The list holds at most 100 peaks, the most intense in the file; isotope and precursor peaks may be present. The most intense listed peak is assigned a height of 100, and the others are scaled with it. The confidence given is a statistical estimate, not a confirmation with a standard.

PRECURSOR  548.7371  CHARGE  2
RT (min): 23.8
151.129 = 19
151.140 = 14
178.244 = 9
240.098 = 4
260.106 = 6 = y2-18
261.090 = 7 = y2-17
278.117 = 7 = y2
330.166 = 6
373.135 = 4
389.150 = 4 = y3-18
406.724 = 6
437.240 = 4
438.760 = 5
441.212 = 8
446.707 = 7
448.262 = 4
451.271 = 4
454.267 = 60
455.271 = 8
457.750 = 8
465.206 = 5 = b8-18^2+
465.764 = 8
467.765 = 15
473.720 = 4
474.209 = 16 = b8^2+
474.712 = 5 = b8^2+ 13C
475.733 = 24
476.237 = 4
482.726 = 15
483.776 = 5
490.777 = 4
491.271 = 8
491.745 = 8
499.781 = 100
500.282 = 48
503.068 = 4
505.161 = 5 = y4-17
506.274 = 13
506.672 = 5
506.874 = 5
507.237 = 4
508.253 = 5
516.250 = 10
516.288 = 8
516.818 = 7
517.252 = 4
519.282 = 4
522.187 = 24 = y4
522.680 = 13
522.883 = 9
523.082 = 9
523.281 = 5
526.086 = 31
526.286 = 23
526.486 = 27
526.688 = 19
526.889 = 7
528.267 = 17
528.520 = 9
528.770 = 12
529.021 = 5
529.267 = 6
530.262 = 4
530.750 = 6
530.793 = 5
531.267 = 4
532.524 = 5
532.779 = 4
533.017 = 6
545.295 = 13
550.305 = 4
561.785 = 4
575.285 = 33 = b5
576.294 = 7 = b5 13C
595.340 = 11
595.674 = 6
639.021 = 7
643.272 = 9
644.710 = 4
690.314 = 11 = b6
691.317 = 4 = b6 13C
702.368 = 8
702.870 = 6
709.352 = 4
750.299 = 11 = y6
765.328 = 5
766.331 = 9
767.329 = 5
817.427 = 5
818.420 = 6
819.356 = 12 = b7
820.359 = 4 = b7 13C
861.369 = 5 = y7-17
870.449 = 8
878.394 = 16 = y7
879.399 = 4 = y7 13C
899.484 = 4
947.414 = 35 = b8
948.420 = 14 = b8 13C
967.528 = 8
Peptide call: SMKEVDEQM
Match confidence: 0.99
PTMs: none
Elemental formula: C43H73N11O18S2
Theoretical neutral mass: 1095.4576 Da
Error: +1.8 ppm
Explained intensity: 22%
Backbone bonds with an ion: 6 of 8
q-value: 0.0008
Measured neutral mass: 1095.460 Da
Residues the ladder does not order: S1-M2, E4-V5

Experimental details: Sampled organism(s): Homo sapiens. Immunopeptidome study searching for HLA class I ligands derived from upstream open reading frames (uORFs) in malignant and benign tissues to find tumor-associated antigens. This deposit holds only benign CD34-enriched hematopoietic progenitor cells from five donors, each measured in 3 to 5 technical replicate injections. The sample: material: CD34-enriched hematopoietic progenitor cells from mobilized blood; clinical group: benign (no hematological malignancy); extract: HLA class I peptides (W6/32 immunoaffinity); method: nano-LC-MS/MS, Orbitrap Fusion Lumos, CID, positive. Enzyme field: none; sample not digested. The spectra were recorded with CID fragmentation.